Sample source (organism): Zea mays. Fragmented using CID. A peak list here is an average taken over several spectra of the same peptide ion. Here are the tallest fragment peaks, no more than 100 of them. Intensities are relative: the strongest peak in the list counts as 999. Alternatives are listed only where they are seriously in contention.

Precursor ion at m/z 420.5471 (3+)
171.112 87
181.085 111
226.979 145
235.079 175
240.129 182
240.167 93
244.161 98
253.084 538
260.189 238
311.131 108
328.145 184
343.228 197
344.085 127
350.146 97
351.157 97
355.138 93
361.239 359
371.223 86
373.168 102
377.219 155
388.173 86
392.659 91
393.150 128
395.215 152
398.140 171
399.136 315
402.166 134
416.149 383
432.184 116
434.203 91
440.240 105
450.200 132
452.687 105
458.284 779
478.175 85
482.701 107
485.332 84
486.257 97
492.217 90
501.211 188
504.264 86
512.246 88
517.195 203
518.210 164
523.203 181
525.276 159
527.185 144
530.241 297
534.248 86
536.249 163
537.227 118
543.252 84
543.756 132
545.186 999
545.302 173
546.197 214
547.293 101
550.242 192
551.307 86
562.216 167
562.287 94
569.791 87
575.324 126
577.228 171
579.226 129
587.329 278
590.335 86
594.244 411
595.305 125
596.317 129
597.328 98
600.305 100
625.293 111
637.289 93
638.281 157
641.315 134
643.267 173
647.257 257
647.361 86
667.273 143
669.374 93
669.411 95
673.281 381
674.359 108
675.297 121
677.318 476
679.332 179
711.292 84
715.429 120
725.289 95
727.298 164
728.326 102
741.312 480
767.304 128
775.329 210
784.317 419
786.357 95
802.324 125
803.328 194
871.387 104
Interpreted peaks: 260.189 (y2) | 361.239 (y3) | 458.284 (y4) | 587.329 (y5) | 715.429 (y6) | 504.264 (y8(2+)) | 253.084 (b2) | 416.149 (b3) | 545.186 (b4) | 673.281 (b5) | 802.324 (b6) | 450.200 (b7(2+)) | 343.228 (y3-18) | 235.079 (b2-18) | 398.140 (b3-18) | 527.185 (b4-18) | 328.145 (b5-18(2+)) | 784.317 (b6-18) | 392.659 (b6-18(2+)) | 393.150 (b6-17(2+)) | 517.195 (a4) | 550.242 (int YEKE) | 546.197 (b4 iso1)
Peptide: HDYEKEPTIK, probability 99%
Calculated monoisotopic mass: 1258.6194 Da
Share of listed intensity explained: 38%
Cleavages seen: 7 of 9
Residues whose order the peaks leave open: H1-D2, I9-K10